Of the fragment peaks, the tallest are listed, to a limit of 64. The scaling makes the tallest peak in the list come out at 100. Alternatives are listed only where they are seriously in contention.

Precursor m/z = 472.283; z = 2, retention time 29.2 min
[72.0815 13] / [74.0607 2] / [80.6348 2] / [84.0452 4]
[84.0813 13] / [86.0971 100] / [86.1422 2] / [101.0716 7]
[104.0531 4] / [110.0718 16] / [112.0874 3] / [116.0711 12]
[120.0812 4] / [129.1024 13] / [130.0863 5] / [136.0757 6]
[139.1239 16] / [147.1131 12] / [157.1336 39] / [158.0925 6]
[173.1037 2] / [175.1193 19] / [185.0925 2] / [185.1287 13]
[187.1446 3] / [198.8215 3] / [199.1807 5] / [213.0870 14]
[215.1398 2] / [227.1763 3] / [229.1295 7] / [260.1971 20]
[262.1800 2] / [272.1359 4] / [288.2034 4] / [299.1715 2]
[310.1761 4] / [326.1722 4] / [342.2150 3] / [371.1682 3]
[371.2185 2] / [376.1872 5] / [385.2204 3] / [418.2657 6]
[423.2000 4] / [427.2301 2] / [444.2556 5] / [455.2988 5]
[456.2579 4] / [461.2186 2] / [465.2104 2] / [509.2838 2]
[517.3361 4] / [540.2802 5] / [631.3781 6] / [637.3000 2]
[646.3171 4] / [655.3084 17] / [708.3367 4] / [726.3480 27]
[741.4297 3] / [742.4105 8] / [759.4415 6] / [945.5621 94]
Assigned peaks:
  147.1131 y1 +K
  260.1971 y2 +L
  418.2657 y4 +GT
  517.3361 y5 +V
  631.3781 y6 +N
  759.4415 y7 +Q
  185.1287 b2 +AI
  427.2301 b4 +QN
  129.1024 y1-H2O
  130.0863 y1-NH3
  741.4297 y7-H2O
  742.4105 y7-NH3
  371.2185 y7-H2O++
  157.1336 a2
  72.0815 immonium V
  74.0607 immonium T
  84.0452 immonium Q-NH3
  84.0813 immonium K-NH3
  86.0971 immonium L/I
  101.0716 immonium Q
Best hit: AIQNVGTLK
Match confidence: 0.99
Intensity explained: 45%
Cleavages seen: 6 of 8
Protein match: Ion-translocating oxidoreductase complex subunit C (rnfC, A0A0B7GX01)
Residues: 270-278
Precursor neutral mass: 942.551 Da

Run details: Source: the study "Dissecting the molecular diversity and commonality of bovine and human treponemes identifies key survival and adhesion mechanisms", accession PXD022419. Sample conditions: organism: Treponema phagedenis; material: cell pellet. Proteins were proteolysed with trypsin. Instrument = Q Exactive.